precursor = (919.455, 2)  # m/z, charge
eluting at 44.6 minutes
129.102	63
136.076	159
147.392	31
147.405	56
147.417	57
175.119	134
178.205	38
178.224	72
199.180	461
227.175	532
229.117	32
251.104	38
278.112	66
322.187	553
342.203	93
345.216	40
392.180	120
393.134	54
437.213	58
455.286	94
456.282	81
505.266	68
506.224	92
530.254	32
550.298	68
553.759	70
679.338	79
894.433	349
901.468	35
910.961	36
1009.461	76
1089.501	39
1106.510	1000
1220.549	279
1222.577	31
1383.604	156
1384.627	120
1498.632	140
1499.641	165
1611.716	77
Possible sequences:
1) LLIDYNPDSQELDFR	99%
Modified residues: none | Intensity explained: 89% | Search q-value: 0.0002 | Termini: one end was not made by the enzyme | Order not shown by the fragments: S9-Q10
Ions assigned: 136.076 (Y immonium); 175.119 (y1); 199.180 (a2); 227.175 (b2); 229.117 (int(ID)); 278.112 (int(YN)); 322.187 (y2); 342.203 (int(LID)); 392.180 (int(IDY)); 393.134 (int(DYN)); 437.213 (y3); 455.286 (b4); 505.266 (int(LIDY)); 506.224 (int(IDYN)); 550.298 (y4); 553.759 (y9(2+)); 679.338 (y5); 894.433 (y7); 1009.461 (y8); 1106.510 (y9); 1220.549 (y10); 1383.604 (y11); 1384.627 (y11 iso1); 1498.632 (y12); 1499.641 (y12 iso1); 1611.716 (y13)

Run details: Instrument used: Orbitrap Fusion ETD. Fragmentation used: HCD. The peptides are synthetic standards.